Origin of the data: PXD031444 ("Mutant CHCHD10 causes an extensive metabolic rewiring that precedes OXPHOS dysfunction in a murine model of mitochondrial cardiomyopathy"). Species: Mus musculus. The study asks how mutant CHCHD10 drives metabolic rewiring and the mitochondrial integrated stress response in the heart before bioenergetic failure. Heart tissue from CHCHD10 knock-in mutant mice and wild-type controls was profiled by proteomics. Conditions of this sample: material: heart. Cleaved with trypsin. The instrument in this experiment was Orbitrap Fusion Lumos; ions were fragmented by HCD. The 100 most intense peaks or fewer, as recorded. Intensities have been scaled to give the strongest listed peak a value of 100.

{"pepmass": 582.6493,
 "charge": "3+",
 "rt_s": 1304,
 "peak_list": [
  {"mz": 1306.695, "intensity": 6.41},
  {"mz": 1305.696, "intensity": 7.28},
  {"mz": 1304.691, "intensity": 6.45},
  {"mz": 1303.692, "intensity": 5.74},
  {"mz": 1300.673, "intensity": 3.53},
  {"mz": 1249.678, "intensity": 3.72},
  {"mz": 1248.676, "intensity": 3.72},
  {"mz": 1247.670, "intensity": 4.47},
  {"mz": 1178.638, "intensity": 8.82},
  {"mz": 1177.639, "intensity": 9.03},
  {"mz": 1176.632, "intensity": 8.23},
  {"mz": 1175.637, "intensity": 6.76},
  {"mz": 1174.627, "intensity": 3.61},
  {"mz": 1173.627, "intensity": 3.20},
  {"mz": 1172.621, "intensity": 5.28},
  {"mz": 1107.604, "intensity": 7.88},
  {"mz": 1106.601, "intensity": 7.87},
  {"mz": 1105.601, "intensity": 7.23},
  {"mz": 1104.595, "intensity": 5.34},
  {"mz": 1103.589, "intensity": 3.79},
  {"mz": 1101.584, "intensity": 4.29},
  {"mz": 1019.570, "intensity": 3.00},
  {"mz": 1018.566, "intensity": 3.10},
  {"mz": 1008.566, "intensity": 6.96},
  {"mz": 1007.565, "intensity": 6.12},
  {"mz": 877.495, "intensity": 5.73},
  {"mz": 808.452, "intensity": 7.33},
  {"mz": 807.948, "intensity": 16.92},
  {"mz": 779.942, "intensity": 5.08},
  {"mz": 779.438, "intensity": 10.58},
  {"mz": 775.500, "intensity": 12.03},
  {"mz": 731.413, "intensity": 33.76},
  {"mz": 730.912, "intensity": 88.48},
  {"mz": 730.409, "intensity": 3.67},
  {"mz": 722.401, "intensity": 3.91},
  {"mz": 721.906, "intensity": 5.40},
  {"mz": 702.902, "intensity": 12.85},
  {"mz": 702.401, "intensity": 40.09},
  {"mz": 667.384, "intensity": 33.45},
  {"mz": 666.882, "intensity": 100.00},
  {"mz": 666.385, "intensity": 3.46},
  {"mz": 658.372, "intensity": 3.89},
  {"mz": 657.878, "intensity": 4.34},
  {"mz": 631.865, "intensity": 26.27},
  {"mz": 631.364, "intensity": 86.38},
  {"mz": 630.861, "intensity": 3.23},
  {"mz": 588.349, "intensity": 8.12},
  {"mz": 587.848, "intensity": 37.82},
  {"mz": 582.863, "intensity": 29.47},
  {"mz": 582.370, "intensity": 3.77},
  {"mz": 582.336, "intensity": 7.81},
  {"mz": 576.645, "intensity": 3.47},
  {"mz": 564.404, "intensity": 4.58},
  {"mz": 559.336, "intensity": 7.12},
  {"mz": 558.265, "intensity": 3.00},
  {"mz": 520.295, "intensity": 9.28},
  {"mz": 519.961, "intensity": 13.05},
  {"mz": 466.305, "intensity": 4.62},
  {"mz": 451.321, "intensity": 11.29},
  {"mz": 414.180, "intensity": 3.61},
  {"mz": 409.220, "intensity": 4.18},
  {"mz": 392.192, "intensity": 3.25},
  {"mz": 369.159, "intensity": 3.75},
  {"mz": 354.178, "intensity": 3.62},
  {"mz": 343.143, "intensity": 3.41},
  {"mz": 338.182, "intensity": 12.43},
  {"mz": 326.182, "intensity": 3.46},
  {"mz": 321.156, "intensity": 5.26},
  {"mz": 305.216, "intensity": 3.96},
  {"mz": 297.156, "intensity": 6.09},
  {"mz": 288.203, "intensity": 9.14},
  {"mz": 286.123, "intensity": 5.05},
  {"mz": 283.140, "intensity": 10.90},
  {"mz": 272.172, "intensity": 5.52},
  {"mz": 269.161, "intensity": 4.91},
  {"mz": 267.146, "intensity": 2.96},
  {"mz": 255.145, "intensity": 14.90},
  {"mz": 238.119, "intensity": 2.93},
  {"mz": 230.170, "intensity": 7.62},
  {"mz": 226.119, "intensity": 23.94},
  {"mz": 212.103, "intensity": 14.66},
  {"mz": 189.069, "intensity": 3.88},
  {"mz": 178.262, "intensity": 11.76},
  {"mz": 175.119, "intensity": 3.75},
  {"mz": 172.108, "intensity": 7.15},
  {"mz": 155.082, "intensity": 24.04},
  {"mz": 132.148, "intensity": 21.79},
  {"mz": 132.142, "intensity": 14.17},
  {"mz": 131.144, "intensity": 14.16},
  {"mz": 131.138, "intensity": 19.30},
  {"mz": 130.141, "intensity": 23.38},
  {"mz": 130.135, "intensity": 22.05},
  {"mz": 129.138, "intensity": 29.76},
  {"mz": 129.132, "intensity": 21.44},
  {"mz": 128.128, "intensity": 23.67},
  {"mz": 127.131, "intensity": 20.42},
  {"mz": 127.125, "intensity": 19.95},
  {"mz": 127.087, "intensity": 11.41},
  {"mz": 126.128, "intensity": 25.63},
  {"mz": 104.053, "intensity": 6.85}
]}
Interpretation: MGPGAASGGERPNLK(+304.21) - confident
Calculated mass: 1744.9215 Da; Mass error: +2.6 ppm; Share of listed intensity explained: 75%; Cleavages seen: 12 of 14; Protein match: Ras-related protein Rab-1B (Rab1b, Q9D1G1); Neutral mass: 1744.926 Da
Identified fragments: 666.88 y10++, 730.91 y12++, 631.36 y9++, 702.40 y11++, 587.85 y8++, 731.41 y12++ isotope, 667.38 y10++ isotope, 129.14 reporter, 631.87 y9++ isotope, 126.13 reporter, 155.08 int. GP, 226.12 int. PGA, 128.13 reporter, 130.14 reporter, 130.14 reporter, 132.15 reporter, 129.13 reporter, 127.13 reporter, 127.13 reporter, 131.14 reporter, 807.95 y14++, 212.10 int. PN, 132.14 reporter, 131.14 reporter, 519.96 y13+++, 702.90 y11++ isotope, 775.50 y4, 127.09 int. GP-CO, 451.32 y1, 283.14 int. GPGA, 779.44 y13++, 520.30 y13+++ isotope, 588.35 y8++ isotope, 808.45 y14++ isotope, 559.34 y7++, 104.05 imm M, 297.16 int. PGAA, 721.91 y12-H2O++, 779.94 y13++ isotope, 286.12 b3, 466.31 y5++, 564.40 y2, 657.88 y10-H2O++, 305.22 cleaved tag, 722.40 y12-H2O++ isotope, 189.07 b2, 414.18 b5, 576.65 prec-H2O+++, 343.14 b4